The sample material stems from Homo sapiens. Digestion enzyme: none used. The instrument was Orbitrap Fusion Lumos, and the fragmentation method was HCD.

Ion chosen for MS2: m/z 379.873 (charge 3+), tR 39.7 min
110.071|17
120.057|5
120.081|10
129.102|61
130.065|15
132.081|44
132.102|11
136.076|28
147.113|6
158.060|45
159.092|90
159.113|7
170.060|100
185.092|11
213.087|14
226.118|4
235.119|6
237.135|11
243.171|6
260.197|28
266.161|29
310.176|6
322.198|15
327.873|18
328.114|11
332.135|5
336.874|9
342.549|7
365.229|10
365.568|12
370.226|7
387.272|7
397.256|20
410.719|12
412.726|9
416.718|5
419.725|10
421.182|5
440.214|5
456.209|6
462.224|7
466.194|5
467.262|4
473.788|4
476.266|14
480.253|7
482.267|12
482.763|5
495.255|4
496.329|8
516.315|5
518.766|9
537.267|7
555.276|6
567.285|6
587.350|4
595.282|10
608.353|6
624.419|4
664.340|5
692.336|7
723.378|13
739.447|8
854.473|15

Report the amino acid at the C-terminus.
Leucine or isoleucine, written L/I.

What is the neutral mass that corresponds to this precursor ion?
The expression (m/z − 1.00728) × 3 evaluates to 1136.597 Da.

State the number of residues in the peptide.
9 residues in total.

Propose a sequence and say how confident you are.
WPDDKVHKL 99%

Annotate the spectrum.
159.092 is imm W, 260.197 is y2, 397.256 is y3, 110.071 is imm H, 854.473 is y7, 476.266 is y8++, 328.114 is internal PDD, 132.102 is y1, 365.229 is internal KVH, 496.329 is y4, 739.447 is y6, 692.336 is internal PDDKVH, 370.226 is y6++, 480.253 is internal DKVH, 555.276 is internal PDDKV, 243.171 is y2-NH3, 456.209 is internal PDDK, 624.419 is y5, 467.262 is y8-H2O++

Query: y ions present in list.
y1, y2, y3, y4, y5, y6, y7 and y8.

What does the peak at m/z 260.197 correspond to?
For m/z 260.197, the assignment is y2: the last 2 residues (KL), charge 1+.